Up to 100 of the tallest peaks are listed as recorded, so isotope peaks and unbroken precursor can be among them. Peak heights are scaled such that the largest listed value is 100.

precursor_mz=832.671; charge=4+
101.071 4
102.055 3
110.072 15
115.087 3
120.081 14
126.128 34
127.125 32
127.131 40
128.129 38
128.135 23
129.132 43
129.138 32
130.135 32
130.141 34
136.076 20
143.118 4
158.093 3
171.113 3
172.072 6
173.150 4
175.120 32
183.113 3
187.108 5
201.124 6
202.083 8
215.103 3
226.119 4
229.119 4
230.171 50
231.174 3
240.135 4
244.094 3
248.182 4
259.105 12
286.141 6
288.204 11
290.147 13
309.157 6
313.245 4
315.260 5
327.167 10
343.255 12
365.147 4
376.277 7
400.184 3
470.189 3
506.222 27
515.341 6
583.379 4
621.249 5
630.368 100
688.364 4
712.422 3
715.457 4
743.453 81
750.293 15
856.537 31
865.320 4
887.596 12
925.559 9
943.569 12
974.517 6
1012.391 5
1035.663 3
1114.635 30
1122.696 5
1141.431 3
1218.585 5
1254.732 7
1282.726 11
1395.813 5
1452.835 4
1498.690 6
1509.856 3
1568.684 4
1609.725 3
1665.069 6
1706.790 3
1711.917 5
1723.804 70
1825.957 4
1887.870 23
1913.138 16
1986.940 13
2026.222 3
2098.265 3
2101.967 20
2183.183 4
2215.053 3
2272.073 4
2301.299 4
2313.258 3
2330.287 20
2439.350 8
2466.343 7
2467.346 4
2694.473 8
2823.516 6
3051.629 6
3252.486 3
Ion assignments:
175.120 y1
290.147 y2
506.222 y4
621.249 y5
750.293 y6
865.320 y7
1012.391 y8
1141.431 y9
1498.690 y10
1723.804 y12
343.255 b1
515.341 b3
630.368 b4
743.453 b5
856.537 b6
943.569 b7
1114.635 b9
158.093 y1-NH3
1609.725 y11-NH3
1706.790 y12-NH3
925.559 b7-H2O
315.260 a1
715.457 a5
143.118 int GI-CO
171.113 int GI
172.072 int NG
183.113 int LS-H2O
187.108 int DV-CO
201.124 int LS
202.083 int SN
215.103 int DV
226.119 int PQ
229.119 int DL
259.105 int SNG
286.141 int GID
400.184 int NGID
583.379 int PQK[TMT6plex]
712.422 int PQK[TMT6plex]E
974.517 int PQK[TMT6plex]EFD
101.071 Imm-Q
102.055 Imm-E
120.081 Imm-F
136.076 Imm-Y
230.171 intact tag
126.128 tag reporter
127.125 tag reporter
127.131 tag reporter
128.129 tag reporter
128.135 tag reporter
129.132 tag reporter
129.138 tag reporter
130.135 tag reporter
130.141 tag reporter
231.174 intact tag 13C
Top candidate: [TMT6plex]-ITADLLSNGIDVYPQK[TMT6plex]EFDEDSEDR
Confidence: confident
Chemical formula: C139[13C]8H229N33[15N]2O52
Calculated mass: 3326.6560 Da
Explained intensity: 76%
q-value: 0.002
From protein: Septin-9 (SEPTIN9, Q9UHD8)
Protein positions: 461-485
Taxon: Homo sapiens
Measured neutral mass: 3326.655 Da
Order taken from the database: T2-A3, N8-G9, I10-Y13, P14-Q15, S22-E23

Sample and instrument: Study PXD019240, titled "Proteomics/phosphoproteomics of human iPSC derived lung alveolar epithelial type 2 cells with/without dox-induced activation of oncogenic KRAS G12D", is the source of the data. Sample origin: Homo sapiens. Conditions of this sample: strain: iPSC line with NKX2-1 GFP and SFTPC tdTomato reporters; material: iPSC-derived alveolar epithelial type 2 cells; genotype: doxycycline-inducible KRAS G12D in AAVS1; extract: whole proteome; tmt mix: doxycycline vs vehicle. For digestion, trypsin was used. MS/MS acquired on Q Exactive HF-X. Processing: isotope clusters collapsed and converted to charge 1; other peaks left as measured.